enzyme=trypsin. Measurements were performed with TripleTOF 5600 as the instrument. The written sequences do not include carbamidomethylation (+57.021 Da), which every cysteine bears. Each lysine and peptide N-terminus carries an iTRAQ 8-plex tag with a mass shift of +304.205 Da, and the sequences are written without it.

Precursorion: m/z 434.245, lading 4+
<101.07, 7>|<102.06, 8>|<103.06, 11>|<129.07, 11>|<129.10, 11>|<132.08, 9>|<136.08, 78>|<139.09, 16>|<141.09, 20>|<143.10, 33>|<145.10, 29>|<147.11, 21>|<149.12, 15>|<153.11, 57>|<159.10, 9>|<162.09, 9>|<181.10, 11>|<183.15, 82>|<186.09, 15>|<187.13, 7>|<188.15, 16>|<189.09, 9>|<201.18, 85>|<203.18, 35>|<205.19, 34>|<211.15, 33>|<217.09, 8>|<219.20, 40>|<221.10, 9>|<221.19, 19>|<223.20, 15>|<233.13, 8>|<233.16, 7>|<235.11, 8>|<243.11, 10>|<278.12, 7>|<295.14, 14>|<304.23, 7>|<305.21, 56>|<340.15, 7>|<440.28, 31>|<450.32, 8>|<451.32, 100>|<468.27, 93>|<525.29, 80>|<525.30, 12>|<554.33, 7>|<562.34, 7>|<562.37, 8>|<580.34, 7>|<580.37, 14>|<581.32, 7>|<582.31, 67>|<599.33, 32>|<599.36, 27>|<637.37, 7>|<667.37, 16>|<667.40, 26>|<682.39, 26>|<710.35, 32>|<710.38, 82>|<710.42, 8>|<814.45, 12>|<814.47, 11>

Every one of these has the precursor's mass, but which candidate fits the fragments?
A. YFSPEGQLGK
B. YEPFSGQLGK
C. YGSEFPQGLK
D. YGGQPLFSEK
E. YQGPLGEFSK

YGGQPLFSEK (D).

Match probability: 0.99
Fragment assignments:
101.07 → imm(Q)
102.06 → imm(E)
136.08 → imm(Y)
305.21 → whole tag
440.28 → a1
451.32 → y1
468.27 → b1
525.29 → b2
554.33 → a3
580.37 → y2
582.31 → b3
667.40 → y3
682.39 → a4
710.38 → b4
814.47 → y4